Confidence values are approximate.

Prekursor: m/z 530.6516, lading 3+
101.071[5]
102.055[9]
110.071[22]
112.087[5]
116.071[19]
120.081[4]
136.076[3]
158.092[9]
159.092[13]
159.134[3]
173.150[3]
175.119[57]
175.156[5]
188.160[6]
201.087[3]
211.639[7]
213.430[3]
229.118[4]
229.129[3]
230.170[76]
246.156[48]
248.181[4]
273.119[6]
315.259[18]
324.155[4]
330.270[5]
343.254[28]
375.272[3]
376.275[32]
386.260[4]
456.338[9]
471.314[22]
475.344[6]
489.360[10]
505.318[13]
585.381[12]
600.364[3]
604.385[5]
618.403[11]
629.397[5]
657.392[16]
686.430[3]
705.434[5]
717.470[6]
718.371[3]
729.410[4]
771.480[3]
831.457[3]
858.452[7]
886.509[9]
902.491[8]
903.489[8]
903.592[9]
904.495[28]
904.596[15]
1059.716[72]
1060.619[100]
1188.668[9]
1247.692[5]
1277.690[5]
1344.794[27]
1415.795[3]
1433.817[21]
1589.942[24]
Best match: (+229.16)-IIETWK(+229.16)DAR
Probability: 0.99
Mods: a TMT 6/10/11-plex tag on the N-terminus and a TMT 6/10/11-plex tag on K6
Molecular formula: C67[13C]8H122N16[15N]2O19
Precursor error: -0.8 ppm
Explained intensity: 40%
Bond coverage: 6 of 8
Protein match: Dual specificity protein phosphatase 19 (DUSP19, Q8WTR2)
Species: Homo sapiens
Neutral mass: 1588.933 Da
Stretches of unproven order: W5-D7
Assigned peaks: 102.055 (imm E), 112.087 (imm R-NH3), 158.092 (y1-NH3), 159.092 (imm W), 175.119 (y1), 229.129 (y2-NH3), 230.170 (whole tag), 246.156 (y2), 315.259 (a1), 343.254 (b1), 456.338 (b2), 585.381 (b3), 686.430 (b4), 886.509 (y5-H2O), 1247.692 (y8), 1344.794 (b7), 1589.942 (precursor)

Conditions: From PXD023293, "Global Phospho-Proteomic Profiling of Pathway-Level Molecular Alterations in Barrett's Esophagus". Species of origin: Homo sapiens. Cleavage enzyme: trypsin. Acquisition was done on Q Exactive HF-X. Processing: isotope clusters collapsed and converted to charge 1; other peaks left as measured.